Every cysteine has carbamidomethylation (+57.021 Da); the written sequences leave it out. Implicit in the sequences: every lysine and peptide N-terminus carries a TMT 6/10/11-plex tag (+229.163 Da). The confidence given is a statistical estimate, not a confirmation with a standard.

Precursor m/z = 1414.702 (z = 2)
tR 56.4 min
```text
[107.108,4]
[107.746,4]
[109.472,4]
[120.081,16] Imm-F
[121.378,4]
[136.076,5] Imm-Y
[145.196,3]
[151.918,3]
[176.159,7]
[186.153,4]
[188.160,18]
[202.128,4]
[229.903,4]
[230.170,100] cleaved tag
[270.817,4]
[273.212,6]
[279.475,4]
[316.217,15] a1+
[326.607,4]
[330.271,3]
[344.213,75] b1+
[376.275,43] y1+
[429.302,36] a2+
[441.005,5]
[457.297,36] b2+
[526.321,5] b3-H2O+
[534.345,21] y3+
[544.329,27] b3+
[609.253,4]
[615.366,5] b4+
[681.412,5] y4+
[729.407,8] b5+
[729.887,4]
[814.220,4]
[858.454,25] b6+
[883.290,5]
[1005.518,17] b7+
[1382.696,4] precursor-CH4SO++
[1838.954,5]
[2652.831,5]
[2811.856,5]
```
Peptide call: NISANEFLEFGSYQGNM(ox)FGTK, 99%
Modified residues: oxidation on M17; Theoretical neutral mass: 2827.3893 Da; Share of listed intensity explained: 79%; Bonds covered: 10 of 20; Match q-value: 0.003; Species: Mus musculus; Order not shown by the fragments: L8-M17, G19-T20

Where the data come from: The biological material was derived from Mus musculus. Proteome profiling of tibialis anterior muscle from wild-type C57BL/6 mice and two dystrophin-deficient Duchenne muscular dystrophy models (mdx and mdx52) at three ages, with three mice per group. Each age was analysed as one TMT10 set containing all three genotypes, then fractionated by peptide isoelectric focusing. Experimental condition: strain: C57BL/6 background; material: tibialis anterior muscle; health: mixed: healthy and Duchenne muscular dystrophy models; multiplexed genotypes: wild type, mdx, mdx52 (3 mice each); fraction: IEF fraction 56. Protein cleavage by trypsin. Mass spectrometer: Q Exactive. Fragmentation method: HCD.